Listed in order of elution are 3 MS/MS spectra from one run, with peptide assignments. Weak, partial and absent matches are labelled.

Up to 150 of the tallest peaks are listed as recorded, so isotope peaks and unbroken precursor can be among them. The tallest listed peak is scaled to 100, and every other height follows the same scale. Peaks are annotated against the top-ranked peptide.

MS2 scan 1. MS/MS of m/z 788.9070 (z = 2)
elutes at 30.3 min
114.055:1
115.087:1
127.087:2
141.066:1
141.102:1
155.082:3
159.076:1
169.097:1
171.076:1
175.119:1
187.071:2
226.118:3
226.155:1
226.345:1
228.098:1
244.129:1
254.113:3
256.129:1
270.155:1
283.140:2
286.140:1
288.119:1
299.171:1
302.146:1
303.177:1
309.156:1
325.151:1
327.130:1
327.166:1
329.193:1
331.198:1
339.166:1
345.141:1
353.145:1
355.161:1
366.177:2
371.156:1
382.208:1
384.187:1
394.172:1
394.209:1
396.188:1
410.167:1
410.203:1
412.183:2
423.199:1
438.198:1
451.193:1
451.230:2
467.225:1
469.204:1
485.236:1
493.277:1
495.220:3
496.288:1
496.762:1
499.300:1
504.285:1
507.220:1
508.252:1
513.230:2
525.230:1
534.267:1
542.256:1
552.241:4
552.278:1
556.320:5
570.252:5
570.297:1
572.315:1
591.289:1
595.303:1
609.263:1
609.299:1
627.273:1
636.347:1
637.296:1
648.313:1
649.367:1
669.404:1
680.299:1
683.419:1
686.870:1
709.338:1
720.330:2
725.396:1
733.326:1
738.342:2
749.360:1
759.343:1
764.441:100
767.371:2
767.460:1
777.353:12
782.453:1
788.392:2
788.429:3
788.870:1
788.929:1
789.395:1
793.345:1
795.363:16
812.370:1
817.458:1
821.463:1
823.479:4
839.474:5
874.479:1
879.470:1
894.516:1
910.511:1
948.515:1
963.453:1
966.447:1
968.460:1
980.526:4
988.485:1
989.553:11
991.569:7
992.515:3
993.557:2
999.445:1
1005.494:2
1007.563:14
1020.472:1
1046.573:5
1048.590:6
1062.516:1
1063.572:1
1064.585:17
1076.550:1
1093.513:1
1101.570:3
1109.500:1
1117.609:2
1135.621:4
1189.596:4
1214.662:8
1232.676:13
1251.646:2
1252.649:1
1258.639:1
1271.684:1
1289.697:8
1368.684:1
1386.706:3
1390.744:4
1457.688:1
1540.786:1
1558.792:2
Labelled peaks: 175.119 [y(1)+], 303.177 [y(3)+], 499.300 [y(5)+], 556.320 [y(6)+], 669.404 [y(7)+], 782.453 [y(8)+], 839.474 [y(9)+], 910.511 [y(10)+], 1007.563 [y(11)+], 504.285 [y(11)++], 1064.585 [y(12)+], 1135.621 [y(13)+], 1232.676 [y(14)+], 1289.697 [y(15)+], 1390.744 [y(16)+], 187.071 [b(2)+], 288.119 [b(3)+], 345.141 [b(4)+], 513.230 [b(6)+], 570.252 [b(7)+], 738.342 [b(9)+], 795.363 [b(10)+], 686.870 [y(16)-H2O++], 327.130 [b(4)-H2O+], 495.220 [b(6)-H2O+], 552.241 [b(7)-H2O+], 720.330 [b(9)-H2O+], 777.353 [b(10)-H2O+], 159.076 [a(2)+], 485.236 [a(6)+], 542.256 [a(7)+], 767.371 [a(10)+], 226.118 [internal GPA], 256.129 [internal TGP], 283.140 [internal GPAG], 327.166 [internal TGPA], 339.166 [internal PAGP[+15.9949]], 394.209 [internal PAGPA], 451.230 [internal PAGPAG]
Best hit: GETGPAGPAGP[+15.9949]IGPVGAR
Match confidence: 70%
Alternative assignments: anything else (confidence 30%)
Observed mass: 1575.799 Da

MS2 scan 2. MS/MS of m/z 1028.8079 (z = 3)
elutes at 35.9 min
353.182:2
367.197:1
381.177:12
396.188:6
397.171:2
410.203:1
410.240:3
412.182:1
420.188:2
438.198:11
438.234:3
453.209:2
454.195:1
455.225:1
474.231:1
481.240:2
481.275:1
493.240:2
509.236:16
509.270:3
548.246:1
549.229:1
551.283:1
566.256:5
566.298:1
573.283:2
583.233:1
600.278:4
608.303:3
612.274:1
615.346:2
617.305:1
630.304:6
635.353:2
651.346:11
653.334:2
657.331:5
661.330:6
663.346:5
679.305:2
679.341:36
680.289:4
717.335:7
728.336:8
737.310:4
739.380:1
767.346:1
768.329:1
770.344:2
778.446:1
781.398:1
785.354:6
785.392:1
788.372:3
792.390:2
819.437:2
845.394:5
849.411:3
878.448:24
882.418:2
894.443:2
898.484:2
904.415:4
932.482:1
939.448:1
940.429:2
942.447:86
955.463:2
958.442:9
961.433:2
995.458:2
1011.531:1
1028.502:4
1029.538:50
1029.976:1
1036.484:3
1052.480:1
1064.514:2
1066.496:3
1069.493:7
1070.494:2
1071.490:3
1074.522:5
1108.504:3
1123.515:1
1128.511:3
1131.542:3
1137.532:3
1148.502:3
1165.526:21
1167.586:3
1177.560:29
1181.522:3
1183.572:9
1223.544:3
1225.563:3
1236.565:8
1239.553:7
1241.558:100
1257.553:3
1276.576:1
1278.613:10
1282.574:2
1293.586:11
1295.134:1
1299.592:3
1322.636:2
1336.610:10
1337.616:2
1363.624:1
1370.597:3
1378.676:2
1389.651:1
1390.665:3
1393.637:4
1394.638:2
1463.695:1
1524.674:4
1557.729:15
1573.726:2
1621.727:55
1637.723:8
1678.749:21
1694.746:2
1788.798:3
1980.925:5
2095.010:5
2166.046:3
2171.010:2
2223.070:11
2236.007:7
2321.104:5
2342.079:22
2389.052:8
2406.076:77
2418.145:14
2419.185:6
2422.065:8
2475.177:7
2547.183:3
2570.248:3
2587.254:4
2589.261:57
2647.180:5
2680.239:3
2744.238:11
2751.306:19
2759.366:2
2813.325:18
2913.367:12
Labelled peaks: 573.283 [y(5)+], 630.304 [y(6)+], 717.335 [y(7)+], 788.372 [y(8)+], 845.394 [y(9)+], 942.447 [y(10)+], 1071.490 [y(11)+], 1128.511 [y(12)+], 1241.558 [y(13)+], 1370.597 [y(14)+], 1524.674 [y(16)+], 1621.727 [y(17)+], 1678.749 [y(18)+], 2236.007 [y(23)+], 2406.076 [y(25)+], 2647.180 [y(28)+], 2744.238 [y(29)+], 438.234 [b(5)+], 551.283 [b(6)+], 608.303 [b(7)+], 679.341 [b(8)+], 792.390 [b(9)+], 849.411 [b(10)+], 1074.522 [b(12)+], 1131.542 [b(13)+], 1278.613 [b(14)+], 1463.695 [b(16)+], 653.334 [y(7)-CH4SO+], 781.398 [y(9)-CH4SO+], 878.448 [y(10)-CH4SO+], 1064.514 [y(12)-CH4SO+], 1177.560 [y(13)-CH4SO+], 1223.544 [y(13)-H2O+], 612.274 [y(13)-H2O++], 1557.729 [y(17)-CH4SO+], 1788.798 [y(19)-H2O+], 2342.079 [y(25)-CH4SO+], 2389.052 [y(25)-NH3+], 2680.239 [y(29)-CH4SO+], 1363.624 [y(29)-H2O++], 661.330 [b(8)-H2O+], 1389.651 [b(15)-NH3+], 410.240 [a(5)+], 651.346 [a(8)+], 381.177 [internal P[+15.9949]GPP[+15.9949]], 396.188 [internal P[+15.9949]GPQ], 397.171 [internal PGEP[+15.9949]], 412.182 [internal P[+15.9949]GAP[+15.9949]G], 438.198 [internal P[+15.9949]GPP[+15.9949]G], 453.209 [internal P[+15.9949]GPQG], 454.195 [internal PGEP[+15.9949]G], 509.236 [internal P[+15.9949]GPP[+15.9949]GA], 583.233 [internal PGEP[+15.9949]GE], 600.278 [internal P[+15.9949]GPQGF]
Best hit: GLP[+15.9949]GPP[+15.9949]GAP[+15.9949]GPQGFQGPPGEP[+15.9949]GEPGASGPM[+15.9949]GPR
Match confidence: 40%
Alternative assignments: GLP[+15.9949]GPP[+15.9949]GAP[+15.9949]GPQGFQGPPGEP[+15.9949]GEPGASGP[+15.9949]MGPR (confidence 15%); GLP[+15.9949]GPP[+15.9949]GAP[+15.9949]GPQGFQGPPGEP[+15.9949]GEPGASGPMGP[+15.9949]R (confidence 15%); anything else (confidence 30%)
Positional isomers that this scan does not fully resolve.
Observed mass: 3083.402 Da

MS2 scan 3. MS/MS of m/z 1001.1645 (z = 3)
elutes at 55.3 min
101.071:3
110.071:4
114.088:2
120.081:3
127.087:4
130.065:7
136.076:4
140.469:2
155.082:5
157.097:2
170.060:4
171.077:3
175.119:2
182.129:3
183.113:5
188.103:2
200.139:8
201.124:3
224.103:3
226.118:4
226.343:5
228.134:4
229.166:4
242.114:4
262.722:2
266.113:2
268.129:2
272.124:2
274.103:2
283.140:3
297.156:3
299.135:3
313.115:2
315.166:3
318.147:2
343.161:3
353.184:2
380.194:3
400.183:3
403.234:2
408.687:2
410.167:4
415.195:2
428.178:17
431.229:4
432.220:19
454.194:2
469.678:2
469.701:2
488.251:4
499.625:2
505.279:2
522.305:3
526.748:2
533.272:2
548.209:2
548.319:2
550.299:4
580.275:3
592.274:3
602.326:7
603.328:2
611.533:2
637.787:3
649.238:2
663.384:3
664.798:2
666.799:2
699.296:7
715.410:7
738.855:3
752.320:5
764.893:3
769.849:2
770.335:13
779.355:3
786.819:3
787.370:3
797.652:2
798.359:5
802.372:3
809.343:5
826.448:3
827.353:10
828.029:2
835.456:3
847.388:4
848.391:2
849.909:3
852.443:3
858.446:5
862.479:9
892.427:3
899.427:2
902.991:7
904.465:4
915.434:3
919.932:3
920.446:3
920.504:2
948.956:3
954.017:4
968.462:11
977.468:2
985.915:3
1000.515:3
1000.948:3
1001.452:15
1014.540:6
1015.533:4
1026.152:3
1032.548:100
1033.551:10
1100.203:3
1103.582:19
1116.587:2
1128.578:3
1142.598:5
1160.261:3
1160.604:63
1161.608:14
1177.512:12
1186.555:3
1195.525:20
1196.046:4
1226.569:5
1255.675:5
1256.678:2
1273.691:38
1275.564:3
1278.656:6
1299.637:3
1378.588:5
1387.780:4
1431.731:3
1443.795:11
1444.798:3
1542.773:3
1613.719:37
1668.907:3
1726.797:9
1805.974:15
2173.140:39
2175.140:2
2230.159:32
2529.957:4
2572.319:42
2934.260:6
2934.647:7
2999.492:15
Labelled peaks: 175.119 [y(1)+], 432.220 [y(4)+], 602.326 [y(6)+], 715.410 [y(7)+], 862.479 [y(8)+], 1032.548 [y(10)+], 1103.582 [y(11)+], 1160.604 [y(12)+], 1273.691 [y(13)+], 1443.795 [y(15)+], 1668.907 [y(17)+], 2175.140 [y(23)+], 1116.587 [y(24)++], 155.082 [b(2)+], 242.114 [b(3)+], 299.135 [b(4)+], 428.178 [b(5)+], 699.296 [b(8)+], 770.335 [b(9)+], 827.353 [b(10)+], 415.195 [y(4)-NH3+], 1014.540 [y(10)-H2O+], 1142.598 [y(12)-H2O+], 1255.675 [y(13)-H2O+], 826.448 [y(17)-NH3++], 902.991 [y(19)-H2O++], 1278.656 [y(28)-H2O++], 224.103 [b(3)-H2O+], 410.167 [b(5)-H2O+], 752.320 [b(9)-H2O+], 809.343 [b(10)-H2O+], 127.087 [a(2)+], 400.183 [a(5)+], 171.077 [internal P[+15.9949]G], 226.118 [internal PQ], 272.124 [internal P[+15.9949]GT], 274.103 [internal SGE], 283.140 [internal GPQ], 318.147 [internal P[+15.9949]GF], 343.161 [internal P[+15.9949]GTA], 353.184 [internal PPGT], 380.194 [internal PGPQ], 431.229 [internal P[+15.9949]GFL], 488.251 [internal P[+15.9949]GFLG], 550.299 [internal PGPQGL], 101.071 [Imm-Q], 120.081 [Imm-F], 603.328 [y(6)+ isotope], 1033.551 [y(10)+ isotope], 1161.608 [y(12)+ isotope], 1256.678 [y(13)-H2O+ isotope], 1444.798 [y(15)+ isotope]
Best hit: GPSGEP[+15.9949]GTAGPPGTPGPQGLLGAP[+15.9949]GFLGLP[+15.9949]GSR
Match confidence: 40%
Alternative assignments: anything else (confidence 60%)
Observed mass: 3000.472 Da

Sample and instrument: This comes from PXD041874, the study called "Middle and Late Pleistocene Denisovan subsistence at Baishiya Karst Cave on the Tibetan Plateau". Experimental condition: material: bone; setting: modern reference specimen. The peptides result from digestion with trypsin. Instrument of acquisition: Orbitrap Exploris 480.